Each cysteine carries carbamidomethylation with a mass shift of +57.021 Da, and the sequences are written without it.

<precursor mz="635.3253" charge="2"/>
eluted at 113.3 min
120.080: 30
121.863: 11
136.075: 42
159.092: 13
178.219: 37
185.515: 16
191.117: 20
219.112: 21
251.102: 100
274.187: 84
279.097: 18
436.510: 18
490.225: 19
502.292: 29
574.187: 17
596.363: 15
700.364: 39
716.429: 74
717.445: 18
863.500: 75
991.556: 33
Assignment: DYQFTILDVR - very high, 99%
Modifications: none
Formula: C58H88N14O18
Bonds covered: 4 of 9
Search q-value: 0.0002
Measured neutral mass: 1268.636 Da
Residues the ladder does not order: D1-Y2, T5-D8, V9-R10
Interpreted peaks: a2 251.102 | y2 274.187 | y7 863.500 | y6 716.429 | Y immonium 136.075 | y8 991.556 | F immonium 120.080 | b2 279.097

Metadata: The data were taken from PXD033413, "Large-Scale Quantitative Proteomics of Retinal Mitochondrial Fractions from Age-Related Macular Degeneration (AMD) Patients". Sample organism: Homo sapiens. Sample details: material: retinal pigment epithelium, organelle-enriched fraction; clinical group: early AMD (Minnesota Grading System stage 2). Digestion protease: trypsin. Acquired on Orbitrap Fusion Lumos.